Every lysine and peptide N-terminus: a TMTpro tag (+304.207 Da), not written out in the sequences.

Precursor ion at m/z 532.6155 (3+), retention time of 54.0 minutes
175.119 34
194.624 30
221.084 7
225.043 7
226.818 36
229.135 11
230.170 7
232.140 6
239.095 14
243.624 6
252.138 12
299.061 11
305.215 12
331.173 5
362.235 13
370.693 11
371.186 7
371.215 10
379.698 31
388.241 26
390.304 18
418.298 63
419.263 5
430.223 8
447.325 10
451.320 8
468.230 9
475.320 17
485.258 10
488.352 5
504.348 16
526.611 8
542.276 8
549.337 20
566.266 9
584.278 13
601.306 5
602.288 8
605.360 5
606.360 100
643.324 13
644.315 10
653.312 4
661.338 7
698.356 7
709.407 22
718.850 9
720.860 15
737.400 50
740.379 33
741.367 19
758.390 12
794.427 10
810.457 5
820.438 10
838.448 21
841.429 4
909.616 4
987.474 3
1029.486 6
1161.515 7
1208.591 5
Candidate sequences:
* LMGMTPTGN(+0.98)GRR: 0.98
Calculated monoisotopic mass: 1594.8244 Da
Bonds covered: 9 of 11
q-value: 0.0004
Precursor neutral mass: 1594.825 Da
Stretches of unproven order: T7-G8, G10-R11
Interpreted peaks: 175.12 y1 | 388.24 y3 | 194.62 y3^2 | 252.14 y4^2 | 661.34 y6 | 331.17 y6^2 | 758.39 y7 | 379.70 y7^2 | 430.22 y8^2 | 418.30 b1 | 549.34 b2 | 606.36 b3 | 737.40 b4 | 838.45 b5 | 1208.59 b9 | 371.22 y3-NH3 | 485.26 y4-H2O | 243.62 y4-NH3^2 | 643.32 y6-H2O | 644.32 y6-NH3 | 740.38 y7-H2O | 741.37 y7-NH3 | 370.69 y7-H2O^2 | 371.19 y7-NH3^2 | 841.43 y8-H2O | 1029.49 y10-H2O | 1161.52 y11-NH3 | 820.44 b5-H2O | 390.30 a1 | 709.41 a4 | 810.46 a5 | 526.61 p-H2O^3 | 584.28 int PTGN(+0.98)GR | 305.22 whole tag

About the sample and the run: Protein digestion was performed with trypsin. Tandem mass spectra were obtained on Orbitrap Fusion Lumos.